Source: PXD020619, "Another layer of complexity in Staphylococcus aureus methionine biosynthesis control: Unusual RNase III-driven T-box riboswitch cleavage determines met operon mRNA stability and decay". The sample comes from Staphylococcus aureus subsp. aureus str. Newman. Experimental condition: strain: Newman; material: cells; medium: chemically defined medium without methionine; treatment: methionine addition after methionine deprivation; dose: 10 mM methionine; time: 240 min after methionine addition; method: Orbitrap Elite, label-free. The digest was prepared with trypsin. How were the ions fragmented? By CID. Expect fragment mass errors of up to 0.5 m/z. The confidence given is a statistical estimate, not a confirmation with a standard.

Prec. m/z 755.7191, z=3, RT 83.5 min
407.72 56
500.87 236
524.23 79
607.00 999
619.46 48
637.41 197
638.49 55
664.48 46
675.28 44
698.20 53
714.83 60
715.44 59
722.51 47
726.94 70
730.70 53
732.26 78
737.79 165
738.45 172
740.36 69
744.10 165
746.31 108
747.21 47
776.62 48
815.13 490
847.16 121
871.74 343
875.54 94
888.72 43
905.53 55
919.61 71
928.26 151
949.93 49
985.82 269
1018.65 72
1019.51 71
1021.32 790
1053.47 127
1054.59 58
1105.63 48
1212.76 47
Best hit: SHADLLISTDPDADRLGIAER
Confidence in the match: 0.99
Other candidates: -
Modified residues: none | Formula: C95H157N29O35 | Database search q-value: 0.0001 | Protein: Phosphoglucomutase (pgcA, Q99RE2) | Observed mass: 2264.135 Da | Order taken from the database: S1-H2, I7-S8, P11-D12, A13-D14, R15-R21
Peak labels: 407.72 -> y7 2+; 500.87 -> y9 2+; 1212.76 -> y11; 607.00 -> y11 2+; 664.48 -> y12 2+; 714.83 -> y13 2+; 815.13 -> y15 2+; 871.74 -> y16 2+; 928.26 -> y17 2+; 985.82 -> y18 2+; 1021.32 -> y19 2+; 524.23 -> b5; 637.41 -> b6; 1053.47 -> b10; 638.49 -> b6 13C; 1054.59 -> b10 13C